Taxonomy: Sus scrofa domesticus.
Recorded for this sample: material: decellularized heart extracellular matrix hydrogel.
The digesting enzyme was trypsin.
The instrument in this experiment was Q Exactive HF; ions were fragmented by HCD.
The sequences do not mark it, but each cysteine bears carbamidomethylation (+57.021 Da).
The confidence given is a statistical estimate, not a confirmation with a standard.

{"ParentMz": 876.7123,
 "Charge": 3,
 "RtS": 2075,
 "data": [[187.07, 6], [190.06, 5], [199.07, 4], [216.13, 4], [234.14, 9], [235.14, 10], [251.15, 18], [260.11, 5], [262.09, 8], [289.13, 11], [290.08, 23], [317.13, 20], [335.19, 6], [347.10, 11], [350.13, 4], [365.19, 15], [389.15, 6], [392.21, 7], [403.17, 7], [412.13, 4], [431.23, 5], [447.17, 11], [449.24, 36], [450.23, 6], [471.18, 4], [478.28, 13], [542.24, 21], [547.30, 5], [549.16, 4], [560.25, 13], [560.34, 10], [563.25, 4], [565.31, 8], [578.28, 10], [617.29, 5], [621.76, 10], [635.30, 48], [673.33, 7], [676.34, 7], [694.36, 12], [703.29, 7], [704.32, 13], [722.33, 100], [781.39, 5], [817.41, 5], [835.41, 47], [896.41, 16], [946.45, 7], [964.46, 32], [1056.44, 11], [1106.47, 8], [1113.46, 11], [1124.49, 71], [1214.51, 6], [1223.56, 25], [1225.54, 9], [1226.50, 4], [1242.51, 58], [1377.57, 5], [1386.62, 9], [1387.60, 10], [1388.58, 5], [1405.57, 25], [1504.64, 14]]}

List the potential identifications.
IHNLSESDCGEYVCEISGEGGTSK
Posterior probability: 0.99

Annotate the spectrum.
187.07 -> internal GE, 216.13 -> y2-H2O, 234.14 -> y2, 251.15 -> b2, 260.11 -> internal VC, 262.09 -> internal CE-CO, 290.08 -> internal CE, 335.19 -> y3, 347.10 -> internal CGE, 350.13 -> internal GEY, 365.19 -> b3, 389.15 -> internal VCE, 392.21 -> y4, 403.17 -> internal CEI, 431.23 -> y5-H2O, 449.24 -> y5, 478.28 -> b4, 547.30 -> b5-H2O, 565.31 -> b5, 578.28 -> y6, 617.29 -> y7-H2O, 621.76 -> b11++, 635.30 -> y7, 676.34 -> b6-H2O, 703.29 -> b12++, 704.32 -> y8-H2O, 722.33 -> y8, 781.39 -> b7, 817.41 -> y9-H2O, 835.41 -> y9, 896.41 -> b8, 946.45 -> y10-H2O, 964.46 -> y10, 1056.44 -> b9, 1106.47 -> y11-H2O, 1113.46 -> b10, 1124.49 -> y11, 1214.51 -> a11, 1223.56 -> y12, 1242.51 -> b11, 1377.57 -> a12, 1386.62 -> y13, 1405.57 -> b12, 1504.64 -> b13

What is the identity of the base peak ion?
The signal at m/z 722.33 corresponds to y8, namely the last 8 residues (SGEGGTSK), charge 1+.

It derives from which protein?
Titin (A0A480SN35), residues 27555 to 27578 (shared; other genes: 18).

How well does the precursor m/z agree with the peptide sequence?
The m/z should be 876.7111 in theory, so the error is +1.3 ppm.

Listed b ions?
b2, b3, b4, b5, b7, b8, b9, b10, b11, b12 and b13.